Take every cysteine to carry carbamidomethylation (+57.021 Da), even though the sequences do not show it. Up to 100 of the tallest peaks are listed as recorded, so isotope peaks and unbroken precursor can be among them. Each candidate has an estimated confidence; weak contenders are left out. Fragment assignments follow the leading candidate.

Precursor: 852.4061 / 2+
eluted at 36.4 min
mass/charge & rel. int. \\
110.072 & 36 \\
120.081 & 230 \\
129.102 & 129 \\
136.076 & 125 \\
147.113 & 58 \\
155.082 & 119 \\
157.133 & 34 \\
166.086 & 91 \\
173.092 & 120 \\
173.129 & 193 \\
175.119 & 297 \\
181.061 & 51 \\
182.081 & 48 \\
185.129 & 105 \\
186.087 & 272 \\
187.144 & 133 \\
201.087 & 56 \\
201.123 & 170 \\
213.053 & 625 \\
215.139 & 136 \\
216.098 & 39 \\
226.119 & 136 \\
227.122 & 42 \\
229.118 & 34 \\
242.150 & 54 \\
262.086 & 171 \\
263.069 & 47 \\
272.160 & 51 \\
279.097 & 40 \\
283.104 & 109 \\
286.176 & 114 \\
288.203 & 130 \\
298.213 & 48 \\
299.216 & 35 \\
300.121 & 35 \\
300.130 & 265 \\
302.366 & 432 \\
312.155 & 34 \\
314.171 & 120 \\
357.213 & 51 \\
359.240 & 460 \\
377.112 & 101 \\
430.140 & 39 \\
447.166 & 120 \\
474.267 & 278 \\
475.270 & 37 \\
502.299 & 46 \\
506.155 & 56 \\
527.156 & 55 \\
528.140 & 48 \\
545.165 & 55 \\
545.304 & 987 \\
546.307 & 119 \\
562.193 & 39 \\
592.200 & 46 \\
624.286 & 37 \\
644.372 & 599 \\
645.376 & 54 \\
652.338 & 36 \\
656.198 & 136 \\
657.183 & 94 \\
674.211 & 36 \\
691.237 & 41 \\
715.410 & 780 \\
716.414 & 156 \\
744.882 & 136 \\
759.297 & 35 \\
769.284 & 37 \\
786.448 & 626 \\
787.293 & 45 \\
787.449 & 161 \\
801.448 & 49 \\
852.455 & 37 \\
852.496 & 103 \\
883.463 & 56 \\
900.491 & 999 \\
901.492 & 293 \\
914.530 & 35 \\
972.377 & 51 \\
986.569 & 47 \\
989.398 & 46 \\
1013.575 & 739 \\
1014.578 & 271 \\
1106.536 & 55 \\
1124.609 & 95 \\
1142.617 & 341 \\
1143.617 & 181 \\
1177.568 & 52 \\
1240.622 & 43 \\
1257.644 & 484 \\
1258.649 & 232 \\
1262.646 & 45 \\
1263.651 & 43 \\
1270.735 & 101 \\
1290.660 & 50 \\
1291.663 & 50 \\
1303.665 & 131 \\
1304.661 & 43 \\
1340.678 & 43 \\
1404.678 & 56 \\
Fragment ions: 175.119 -> y1 +R | 288.203 -> y2 +L | 359.240 -> y3 +A | 474.267 -> y4 +D | 545.304 -> y5 +A | 644.372 -> y6 +V | 715.410 -> y7 +A | 786.448 -> y8 +A | 900.491 -> y9 +N | 1013.575 -> y10 +L | 1142.617 -> y11 +E | 1257.644 -> y12 +D | 1404.678 -> y13 +M(+15.99) | 186.087 -> b2 +AN | 300.130 -> b3 +N | 447.166 -> b4 +M(+15.99) | 562.193 -> b5 +D | 691.237 -> b6 +E | 989.398 -> b9 +LNA | 883.463 -> y9-17 | 1124.609 -> y11-18 | 1240.622 -> y12-17 | 1340.678 -> y13-64 | 283.104 -> b3-17 | 430.140 -> b4-17 | 545.165 -> b5-17 | 674.211 -> b6-17 | 787.293 -> b7-17 | 972.377 -> b9-17 | 157.133 -> internal-AL-28 | 185.129 -> internal-AL | 242.150 -> internal-AAV | 262.086 -> internal-NM(+15.99) | 263.069 -> internal-M(+15.99)D | 377.112 -> internal-NM(+15.99)D | 506.155 -> internal-NM(+15.99)DE | 475.270 -> y4 isotope | 546.307 -> y5 isotope | 645.376 -> y6 isotope | 716.414 -> y7 isotope | 787.449 -> y8 isotope | 901.492 -> y9 isotope | 1014.578 -> y10 isotope | 1143.617 -> y11 isotope | 1258.649 -> y12 isotope
Candidates:
1. ANNM(+15.99)DELNAAVADALR: 99%
PTMs: oxidation on M4 | Molecular formula: C68H114N22O27S | Cleavages seen: 14 of 15 | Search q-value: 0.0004 | Residues whose order the peaks leave open: A1-N2

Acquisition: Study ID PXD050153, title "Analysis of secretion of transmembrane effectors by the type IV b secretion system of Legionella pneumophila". Sample source (organism): Legionella pneumophila. The proteins had been digested by trypsin. The mass spectrometer used was Q Exactive, with HCD as the fragmentation method.